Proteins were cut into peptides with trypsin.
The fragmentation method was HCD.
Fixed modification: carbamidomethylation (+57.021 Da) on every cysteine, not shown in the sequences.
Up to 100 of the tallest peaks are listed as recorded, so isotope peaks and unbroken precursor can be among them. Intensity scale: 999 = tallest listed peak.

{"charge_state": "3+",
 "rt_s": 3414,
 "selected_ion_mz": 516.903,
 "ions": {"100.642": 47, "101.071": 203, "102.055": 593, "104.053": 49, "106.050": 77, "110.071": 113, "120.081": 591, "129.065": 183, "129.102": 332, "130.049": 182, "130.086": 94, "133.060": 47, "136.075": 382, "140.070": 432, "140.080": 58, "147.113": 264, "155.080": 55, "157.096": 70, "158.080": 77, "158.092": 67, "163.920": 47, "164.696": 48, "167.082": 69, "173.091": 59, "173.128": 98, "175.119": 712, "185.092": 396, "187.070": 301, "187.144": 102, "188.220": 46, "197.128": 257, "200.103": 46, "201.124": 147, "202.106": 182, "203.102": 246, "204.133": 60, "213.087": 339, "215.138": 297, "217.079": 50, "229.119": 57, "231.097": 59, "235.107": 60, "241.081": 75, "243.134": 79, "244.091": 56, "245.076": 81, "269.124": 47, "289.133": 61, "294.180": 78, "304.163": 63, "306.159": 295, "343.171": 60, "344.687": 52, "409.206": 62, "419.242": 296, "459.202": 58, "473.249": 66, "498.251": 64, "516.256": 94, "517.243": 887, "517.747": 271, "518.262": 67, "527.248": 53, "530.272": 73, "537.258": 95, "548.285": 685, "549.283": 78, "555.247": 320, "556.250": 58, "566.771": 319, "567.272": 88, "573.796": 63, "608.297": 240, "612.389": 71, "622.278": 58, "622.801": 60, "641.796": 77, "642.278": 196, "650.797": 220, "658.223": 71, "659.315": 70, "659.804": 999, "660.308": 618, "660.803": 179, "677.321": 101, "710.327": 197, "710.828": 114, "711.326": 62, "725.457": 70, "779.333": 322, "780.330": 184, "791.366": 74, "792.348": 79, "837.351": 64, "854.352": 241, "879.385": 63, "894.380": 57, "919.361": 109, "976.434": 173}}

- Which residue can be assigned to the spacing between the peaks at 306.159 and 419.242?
  Difference 113.083, in line with leucine or isoleucine (L/I) (residue mass 113.084).

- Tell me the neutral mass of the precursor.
  Computed: 1547.687 Da. Method: (m/z − 1.00728) × 3.

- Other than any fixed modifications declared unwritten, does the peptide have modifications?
  Yes, it bears deamidation on N8.

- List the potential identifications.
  {"ETGERPSN(deam)EEIMR": "very high, 99%"}

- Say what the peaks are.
  102.055 is a1+, 104.053 is imm(M), 157.096 is internal PS-CO, 158.092 is y1-NH3+, 167.082 is internal PS-H2O, 175.119 is y1+, 185.092 is internal PS, 187.070 is internal GE, 203.102 is a2+, 213.087 is b2-H2O+, 215.138 is internal EI-CO, 217.079 is internal N(deam)E-CO, 231.097 is b2+, 243.134 is internal EI, 245.076 is internal N(deam)E, 289.133 is y2-NH3+, 306.159 is y2+, 343.171 is internal GER, 419.242 is y3+, 530.272 is y4-H2O+, 548.285 is y4+, 555.247 is b5-H2O+, 556.250 is b5-H2O+ 13C, 566.771 is y9++, 567.272 is y9++ 13C, 622.278 is b11++, 650.797 is y11-H2O++, 659.315 is y5-H2O+, 659.804 is y11++, 660.308 is y11++ 13C, 677.321 is y5+, 710.327 is y12++, 710.828 is y12++ 13C, 711.326 is y12++ 13C2, 792.348 is y6+, 854.352 is b8-H2O+, 879.385 is y7+, 976.434 is y8+